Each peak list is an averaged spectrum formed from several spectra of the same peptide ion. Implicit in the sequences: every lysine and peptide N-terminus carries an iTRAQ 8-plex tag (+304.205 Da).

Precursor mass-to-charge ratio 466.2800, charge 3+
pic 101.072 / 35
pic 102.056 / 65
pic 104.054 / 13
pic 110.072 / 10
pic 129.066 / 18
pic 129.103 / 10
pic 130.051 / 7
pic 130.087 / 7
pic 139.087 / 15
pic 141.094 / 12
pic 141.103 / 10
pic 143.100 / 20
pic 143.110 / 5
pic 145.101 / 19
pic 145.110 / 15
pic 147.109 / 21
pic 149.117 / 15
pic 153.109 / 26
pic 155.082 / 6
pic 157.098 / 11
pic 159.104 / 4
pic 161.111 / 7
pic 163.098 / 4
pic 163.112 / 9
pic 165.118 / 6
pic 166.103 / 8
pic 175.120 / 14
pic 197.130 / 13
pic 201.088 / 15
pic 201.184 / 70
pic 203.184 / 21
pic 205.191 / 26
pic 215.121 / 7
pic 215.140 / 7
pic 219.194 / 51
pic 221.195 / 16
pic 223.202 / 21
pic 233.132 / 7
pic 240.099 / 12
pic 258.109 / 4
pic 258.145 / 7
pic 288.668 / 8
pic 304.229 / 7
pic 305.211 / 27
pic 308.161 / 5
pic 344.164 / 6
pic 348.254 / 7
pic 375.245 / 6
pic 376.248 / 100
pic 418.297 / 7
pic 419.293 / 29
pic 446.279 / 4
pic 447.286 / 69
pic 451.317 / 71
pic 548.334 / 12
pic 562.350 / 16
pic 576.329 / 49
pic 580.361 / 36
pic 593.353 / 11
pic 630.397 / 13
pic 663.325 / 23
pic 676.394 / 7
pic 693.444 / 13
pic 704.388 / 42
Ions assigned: 451.32 (y1); 580.36 (y2); 693.44 (y3); 376.25 (b1); 447.29 (b2); 576.33 (b3); 704.39 (b4); 562.35 (y2-H2O); 348.25 (a1); 419.29 (a2); 548.33 (a3); 676.39 (a4); 101.07 (imm Q); 102.06 (imm E); 305.21 (intact tag)
Proposed peptide: AAEQLEK (confident)
PTMs: only the fixed ones
Monoisotopic mass: 1395.8183 Da
Matched intensity: 47%
Cleavages seen: 6 of 6
Protein: Transaldolase B (talB, P0A870)
Position in protein: 142-148

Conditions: The sample analysed here came from Escherichia coli. Ions fragmented via HCD.